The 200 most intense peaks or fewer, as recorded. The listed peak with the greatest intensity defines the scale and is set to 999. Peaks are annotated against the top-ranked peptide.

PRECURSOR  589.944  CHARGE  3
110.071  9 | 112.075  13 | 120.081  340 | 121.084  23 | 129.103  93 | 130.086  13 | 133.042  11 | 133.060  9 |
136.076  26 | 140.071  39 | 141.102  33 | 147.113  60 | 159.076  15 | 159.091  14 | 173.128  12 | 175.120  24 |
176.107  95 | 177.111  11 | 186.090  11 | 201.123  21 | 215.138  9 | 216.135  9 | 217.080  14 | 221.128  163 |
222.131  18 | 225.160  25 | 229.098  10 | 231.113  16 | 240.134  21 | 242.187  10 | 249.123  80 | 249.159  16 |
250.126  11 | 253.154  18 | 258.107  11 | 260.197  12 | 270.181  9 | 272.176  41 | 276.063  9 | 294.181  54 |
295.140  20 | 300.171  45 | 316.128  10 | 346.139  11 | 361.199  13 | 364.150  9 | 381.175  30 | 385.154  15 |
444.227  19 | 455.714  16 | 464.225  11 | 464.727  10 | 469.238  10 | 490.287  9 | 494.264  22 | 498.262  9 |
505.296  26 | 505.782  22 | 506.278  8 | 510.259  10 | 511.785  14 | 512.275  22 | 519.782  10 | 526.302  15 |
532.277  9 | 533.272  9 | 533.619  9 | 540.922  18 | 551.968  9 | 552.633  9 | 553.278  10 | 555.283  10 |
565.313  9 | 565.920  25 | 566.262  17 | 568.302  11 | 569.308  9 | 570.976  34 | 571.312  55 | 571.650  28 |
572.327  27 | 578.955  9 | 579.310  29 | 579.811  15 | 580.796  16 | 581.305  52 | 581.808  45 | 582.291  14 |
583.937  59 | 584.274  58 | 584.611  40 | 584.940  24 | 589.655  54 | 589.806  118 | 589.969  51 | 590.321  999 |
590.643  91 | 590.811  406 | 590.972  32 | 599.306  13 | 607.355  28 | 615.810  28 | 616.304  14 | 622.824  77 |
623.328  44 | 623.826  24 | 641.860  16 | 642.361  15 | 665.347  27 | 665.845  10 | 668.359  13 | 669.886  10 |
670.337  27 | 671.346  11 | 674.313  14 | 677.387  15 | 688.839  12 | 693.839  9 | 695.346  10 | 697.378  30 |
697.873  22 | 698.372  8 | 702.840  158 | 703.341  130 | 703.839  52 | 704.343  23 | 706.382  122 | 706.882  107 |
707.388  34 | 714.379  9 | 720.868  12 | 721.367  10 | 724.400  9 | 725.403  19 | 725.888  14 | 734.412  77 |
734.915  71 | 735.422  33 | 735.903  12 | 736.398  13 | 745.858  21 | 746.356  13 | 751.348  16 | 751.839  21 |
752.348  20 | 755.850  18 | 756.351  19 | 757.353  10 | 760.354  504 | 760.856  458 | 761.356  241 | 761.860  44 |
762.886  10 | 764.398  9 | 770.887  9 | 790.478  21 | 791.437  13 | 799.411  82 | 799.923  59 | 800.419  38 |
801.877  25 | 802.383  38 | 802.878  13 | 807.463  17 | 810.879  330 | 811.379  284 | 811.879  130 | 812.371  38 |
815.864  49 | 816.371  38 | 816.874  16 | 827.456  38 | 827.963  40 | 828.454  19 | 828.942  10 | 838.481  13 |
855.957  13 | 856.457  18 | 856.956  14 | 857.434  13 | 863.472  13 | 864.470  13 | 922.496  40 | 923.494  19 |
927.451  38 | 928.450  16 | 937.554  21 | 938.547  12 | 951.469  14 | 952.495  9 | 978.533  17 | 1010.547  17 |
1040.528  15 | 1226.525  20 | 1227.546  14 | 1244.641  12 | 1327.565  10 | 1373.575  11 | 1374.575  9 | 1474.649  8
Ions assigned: y1 +K = 147.113; y2 +F = 294.181; y6 = 764.398; y7 +V = 863.472; y8 +F = 1010.547; y9^2+ +F = 579.310; y10 +S = 1244.641; y10^2+ = 622.824; y11^2+ +C[Carbamidomethyl] = 702.840; y12^2+ +D = 760.354; y13^2+ +T = 810.879; y13^3+ = 540.922; b2 +FT = 249.123; b3 +D = 364.150; b12 = 1474.649; y1-H2O = 129.103; y1-NH3 = 130.086; y4-H2O = 533.272; y11-H2O^2+ = 693.839; y12-H2O^2+ = 751.348; y12-NH3^2+ = 751.839; y13-H2O^2+ = 801.877; b2-H2O = 231.113; b3-H2O = 346.139; a2 = 221.128; p-H2O^3+ = 583.937; int TD = 217.080; int QE = 258.107; int DC[Carbamidomethyl] = 276.063; F immonium = 120.081; C(cam) immonium = 133.042; F immonium M+1 = 121.084; a2 M+1 = 222.131; b2 M+1 = 250.126; y9^2+ M+1 = 579.811; p-H2O^3+ M+1 = 584.274; p-H2O^3+ M+2 = 584.611; p-H2O^3+ M+3 = 584.940; y10^2+ M+1 = 623.328; y10^2+ M+2 = 623.826; y11^2+ M+1 = 703.341; y11^2+ M+2 = 703.839; y11^2+ M+3 = 704.343; y12^2+ M+1 = 760.856; y12^2+ M+2 = 761.356; y12^2+ M+3 = 761.860; y13-H2O^2+ M+1 = 802.383; y13-H2O^2+ M+2 = 802.878; y13^2+ M+1 = 811.379; y13^2+ M+2 = 811.879; y7 M+1 = 864.470
Possible sequences:
1) FTDC[Carbamidomethyl]SFFVRGQEFK (prob. 99%)
Chemical formula: C81H114N20O23S | Calculated mass: 1766.8086 Da | Backbone bonds with an ion: 10 of 13 | Precursor neutral mass: 1766.810 Da

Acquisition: Experimental condition: run type: standard. Ions fragmented via HCD. No biological sample was used; the peptides were synthesised.